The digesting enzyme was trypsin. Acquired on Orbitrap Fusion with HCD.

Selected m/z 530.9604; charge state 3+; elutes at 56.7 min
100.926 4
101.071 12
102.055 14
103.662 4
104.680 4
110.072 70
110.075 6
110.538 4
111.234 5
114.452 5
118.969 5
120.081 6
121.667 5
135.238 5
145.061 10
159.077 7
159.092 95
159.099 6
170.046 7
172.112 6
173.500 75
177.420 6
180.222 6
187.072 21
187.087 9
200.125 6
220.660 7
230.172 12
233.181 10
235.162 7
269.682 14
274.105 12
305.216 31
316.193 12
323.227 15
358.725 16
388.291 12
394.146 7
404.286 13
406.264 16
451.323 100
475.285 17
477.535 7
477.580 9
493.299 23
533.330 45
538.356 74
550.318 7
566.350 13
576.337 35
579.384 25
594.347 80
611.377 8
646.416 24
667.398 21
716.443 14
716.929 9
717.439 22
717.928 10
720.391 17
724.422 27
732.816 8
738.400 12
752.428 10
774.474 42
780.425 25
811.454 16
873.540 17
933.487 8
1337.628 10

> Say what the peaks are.
451.323 [y1 +K(+304.21)], 538.356 [y2 +S], 269.682 [y2^2], 667.398 [y3 +E], 724.422 [y4 +G], 811.454 [y5 +S], 406.264 [b1 +(+304.21)-T], 493.299 [b2 +S], 594.347 [b3 +T], 780.425 [b4 +W], 475.285 [b2-H2O], 576.337 [b3-H2O], 566.350 [a3], 752.428 [a4], 145.061 [int SG], 159.077 [int GE-CO], 187.072 [int GE], 274.105 [int SGE], 102.055 [imm E], 159.092 [imm W], 305.216 [whole tag]

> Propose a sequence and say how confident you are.
(+304.21)-TSTWSGESK(+304.21) (confident)
Another precursor seems to contribute: (+304.21)-VEIQVHQK(+304.21)/3 at m/z 530.33, with 533.330 [b2], 579.384 [y2], 646.416 [b3], 716.443 [y3], 774.474 [b4], 873.540 [b5]